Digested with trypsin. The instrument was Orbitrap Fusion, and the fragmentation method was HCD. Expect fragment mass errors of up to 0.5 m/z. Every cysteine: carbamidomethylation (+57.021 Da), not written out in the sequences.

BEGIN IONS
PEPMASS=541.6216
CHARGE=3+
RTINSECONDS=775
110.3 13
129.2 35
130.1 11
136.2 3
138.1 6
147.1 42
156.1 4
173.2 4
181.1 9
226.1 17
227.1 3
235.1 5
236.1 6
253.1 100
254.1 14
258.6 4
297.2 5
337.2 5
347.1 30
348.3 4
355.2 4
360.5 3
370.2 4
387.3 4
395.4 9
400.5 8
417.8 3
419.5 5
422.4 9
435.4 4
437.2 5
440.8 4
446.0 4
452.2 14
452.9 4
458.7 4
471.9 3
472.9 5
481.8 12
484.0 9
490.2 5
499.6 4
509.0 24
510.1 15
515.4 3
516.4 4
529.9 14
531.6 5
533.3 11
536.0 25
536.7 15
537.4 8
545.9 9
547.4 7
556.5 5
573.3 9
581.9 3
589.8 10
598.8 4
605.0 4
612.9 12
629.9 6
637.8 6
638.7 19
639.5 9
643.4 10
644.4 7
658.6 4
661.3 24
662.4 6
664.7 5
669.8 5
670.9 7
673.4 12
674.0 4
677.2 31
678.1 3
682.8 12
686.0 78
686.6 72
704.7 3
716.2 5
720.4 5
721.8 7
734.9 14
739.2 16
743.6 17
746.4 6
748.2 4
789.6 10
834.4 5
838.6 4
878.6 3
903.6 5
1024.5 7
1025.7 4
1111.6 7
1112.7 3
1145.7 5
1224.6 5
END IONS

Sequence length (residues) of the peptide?
The peptide is 14 residues long.

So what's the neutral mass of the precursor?
Mass (neutral) 1621.843 Da, computed as (m/z − 1.00728) × 3.

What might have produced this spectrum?
- HDPKELNKQADSIK - 0.99

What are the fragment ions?
147.1 (y1), 347.1 (y3), 533.3 (y5), 661.3 (y6), 789.6 (y7), 395.4 (y7^2), 903.6 (y8), 452.2 (y8^2), 509.0 (y9^2), 1145.7 (y10), 573.3 (y10^2), 686.0 (y12^2), 743.6 (y13^2), 253.1 (b2), 720.4 (b6), 834.4 (b7), 417.8 (b7^2), 481.8 (b8^2), 545.9 (b9^2), 638.7 (b11^2), 682.8 (b12^2), 739.2 (b13^2), 129.2 (y1-18), 643.4 (y6-18), 235.1 (b2-18), 536.7 (b9-18^2), 673.4 (b12-18^2), 662.4 (y6+i)

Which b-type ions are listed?
b2, b6, b7, b8, b9, b11, b12 and b13.

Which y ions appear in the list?
y1, y3, y5, y6, y7, y8, y9, y10, y12 and y13.

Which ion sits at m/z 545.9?
The signal at m/z 545.9 corresponds to b9^2, namely the first 9 residues (HDPKELNKQ), charge 2+.